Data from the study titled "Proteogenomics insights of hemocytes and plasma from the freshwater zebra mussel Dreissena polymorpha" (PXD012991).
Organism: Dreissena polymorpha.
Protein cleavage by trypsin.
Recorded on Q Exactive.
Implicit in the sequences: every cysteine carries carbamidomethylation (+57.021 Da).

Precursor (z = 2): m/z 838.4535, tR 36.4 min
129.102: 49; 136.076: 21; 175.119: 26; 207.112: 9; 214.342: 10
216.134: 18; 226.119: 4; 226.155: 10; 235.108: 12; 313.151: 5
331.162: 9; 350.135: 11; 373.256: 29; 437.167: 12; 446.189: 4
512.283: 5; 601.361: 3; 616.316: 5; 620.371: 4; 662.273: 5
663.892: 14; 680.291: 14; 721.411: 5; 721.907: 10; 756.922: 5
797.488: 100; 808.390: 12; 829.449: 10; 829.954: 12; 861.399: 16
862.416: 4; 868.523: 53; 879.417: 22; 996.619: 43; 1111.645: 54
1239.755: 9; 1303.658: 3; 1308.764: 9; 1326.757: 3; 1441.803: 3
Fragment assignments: [(175.119, "y1"), (373.256, "y3"), (601.361, "y5"), (797.488, "y7"), (868.523, "y8"), (996.619, "y9"), (1111.645, "y10"), (1239.755, "y11"), (620.371, "y11++"), (1326.757, "y12"), (663.892, "y12++"), (1441.803, "y13"), (721.411, "y13++"), (756.922, "y14++"), (235.108, "b2"), (350.135, "b3"), (437.167, "b4"), (680.291, "b6"), (808.390, "b7"), (879.417, "b8"), (1303.658, "b12"), (1308.764, "y12-H2O"), (662.273, "b6-H2O"), (861.399, "b8-H2O"), (207.112, "a2"), (829.449, "p-H2O++"), (216.134, "SK internal"), (313.151, "DSK-H2O internal"), (331.162, "DSK internal"), (446.189, "DSKD internal"), (136.076, "Y immonium"), (829.954, "p-H2O++ isotope")]
Top hit: YADSKDKAPVIDVVR [very strong, 99%]
Modifications: none
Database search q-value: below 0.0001
Species: Dreissena polymorpha
Order not shown by the fragments: P9-V10, I11-D12